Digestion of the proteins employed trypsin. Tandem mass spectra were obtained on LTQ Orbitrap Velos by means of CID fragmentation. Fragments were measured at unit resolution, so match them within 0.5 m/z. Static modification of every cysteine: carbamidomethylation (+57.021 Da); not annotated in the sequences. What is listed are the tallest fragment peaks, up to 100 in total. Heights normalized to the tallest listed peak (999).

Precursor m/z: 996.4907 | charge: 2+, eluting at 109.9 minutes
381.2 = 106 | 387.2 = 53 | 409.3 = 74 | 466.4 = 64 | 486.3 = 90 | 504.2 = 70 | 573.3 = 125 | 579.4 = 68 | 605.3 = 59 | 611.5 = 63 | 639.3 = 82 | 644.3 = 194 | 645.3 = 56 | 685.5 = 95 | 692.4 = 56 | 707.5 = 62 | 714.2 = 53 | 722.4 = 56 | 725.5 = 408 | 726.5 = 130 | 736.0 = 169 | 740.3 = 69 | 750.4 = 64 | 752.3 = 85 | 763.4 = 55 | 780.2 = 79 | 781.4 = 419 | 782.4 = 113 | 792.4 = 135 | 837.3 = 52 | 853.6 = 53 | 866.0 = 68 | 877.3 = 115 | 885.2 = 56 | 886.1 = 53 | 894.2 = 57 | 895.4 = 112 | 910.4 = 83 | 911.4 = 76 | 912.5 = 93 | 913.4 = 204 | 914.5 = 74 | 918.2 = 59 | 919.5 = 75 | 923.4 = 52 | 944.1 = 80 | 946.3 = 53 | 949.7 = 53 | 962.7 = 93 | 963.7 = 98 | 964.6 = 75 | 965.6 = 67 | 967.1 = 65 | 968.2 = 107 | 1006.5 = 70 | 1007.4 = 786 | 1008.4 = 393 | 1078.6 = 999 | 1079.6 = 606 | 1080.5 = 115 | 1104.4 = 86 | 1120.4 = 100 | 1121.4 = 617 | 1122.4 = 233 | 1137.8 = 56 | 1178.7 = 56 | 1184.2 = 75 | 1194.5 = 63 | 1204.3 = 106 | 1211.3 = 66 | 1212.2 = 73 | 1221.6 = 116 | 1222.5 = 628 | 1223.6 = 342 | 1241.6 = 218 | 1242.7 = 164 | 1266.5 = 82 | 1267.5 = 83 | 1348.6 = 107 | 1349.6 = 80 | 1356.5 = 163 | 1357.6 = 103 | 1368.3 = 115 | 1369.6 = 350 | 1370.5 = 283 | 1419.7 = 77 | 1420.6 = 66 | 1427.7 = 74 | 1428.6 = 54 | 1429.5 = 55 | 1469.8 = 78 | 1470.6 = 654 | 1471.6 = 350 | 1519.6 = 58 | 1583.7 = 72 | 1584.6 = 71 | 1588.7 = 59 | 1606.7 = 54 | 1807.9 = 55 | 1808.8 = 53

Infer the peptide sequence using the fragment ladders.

From precursor m/z 996.4907 and charge 2+, the neutral mass comes to 1990.967 Da.

Starting from water plus a proton (19.018), the y series reads from the C-terminus:
y(n) 387.2: +368.2 = an open gap
y(n) 486.3: +99.1 = V
y(n) 573.3: +87.0 = S
y(n) 644.3: +71.0 = A
y(n) 781.4: +137.1 = H
y(n) 910.4: +129.0 = E
y(n) 1007.4: +97.0 = P
y(n) 1121.4: +114.0 = N
y(n) 1222.5: +101.1 = T
y(n) 1369.6: +147.1 = F
y(n) 1470.6: +101.0 = T
y(n) 1583.7: +113.1 = L/I
The gap from the last y ion to the whole peptide (MH+) is 408.3, which corresponds to an open gap

With a proton (1.007) as the starting point, the b ladder from the N-terminus reads:
b(n) 1348.6: +1347.6 = an open gap
b(n) 1419.7: +71.1 = A
b(n) 1807.9: +388.2 = an open gap
The last b ion falls 166.1 short of MH+ minus water, which corresponds to an open gap

Joining the ladders at b 1807.9 and y 387.2: 202.1 = a gap consistent with A + M, or D + S, or T + T

These steps get as far as [408.3 Da]LTFTNPEHASV[202.1 Da][166.1 Da], leaving the gaps open. Any L could be I.

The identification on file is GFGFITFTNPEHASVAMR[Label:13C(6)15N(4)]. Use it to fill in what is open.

408.3 = GFGF (calculated 408.180)
202.1 = AM (calculated 202.078)
166.1 = R[Label:13C(6)15N(4)] (calculated 166.109)
Peptide mass: 1990.960 Da (calculated).

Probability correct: 99%
Fragment ions:
mz,ion
381.2,a4+
387.2,y3+
486.3,y4+
573.3,y5+
605.3,b6-H2O+
644.3,y6+
645.3,y6+ iso1
685.5,y12++
736.0,y13++
752.3,b7-H2O+
763.4,y7-H2O+
781.4,y7+
782.4,y7+ iso1
792.4,y14++
866.0,y15++
910.4,y8+
968.2,y17++ or b9-NH3+
1007.4,y9+
1008.4,y9+ iso1
1104.4,y10-NH3+
1121.4,y10+
1122.4,y10+ iso1
1194.5,b11-NH3+
1222.5,y11+
1223.6,y11+ iso1
1348.6,b12+
1349.6,b12+ iso1
1369.6,y12+
1370.5,y12+ iso1
1419.7,b13+
1420.6,b13+ iso1
1470.6,y13+
1471.6,y13+ iso1
1583.7,y14+
1584.6,y14+ iso1
1588.7,b15-NH3+
1807.9,b17+
1808.8,b17+ iso1